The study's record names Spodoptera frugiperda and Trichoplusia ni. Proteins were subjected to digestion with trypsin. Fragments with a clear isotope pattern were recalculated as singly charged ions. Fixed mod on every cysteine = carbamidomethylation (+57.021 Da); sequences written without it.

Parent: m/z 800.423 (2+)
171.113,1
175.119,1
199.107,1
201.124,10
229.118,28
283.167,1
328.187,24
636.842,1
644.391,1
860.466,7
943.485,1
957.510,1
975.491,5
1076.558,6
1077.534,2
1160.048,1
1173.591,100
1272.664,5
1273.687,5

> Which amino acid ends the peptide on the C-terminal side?
R = arginine.

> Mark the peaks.
175.12 (y1 +R), 644.39 (y5), 860.47 (y7 +SE), 975.49 (y8 +D), 1173.59 (y10 +PT), 1272.66 (y11 +V), 636.84 (y11++), 229.12 (b2 +DL), 328.19 (b3 +V), 201.12 (a2), 171.11 (internal PT-CO), 199.11 (internal PT)

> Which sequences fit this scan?
DLVVPTDSEAWLVR
Confidence in the match: 99%
Competing matches: none found

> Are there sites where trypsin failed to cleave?
None.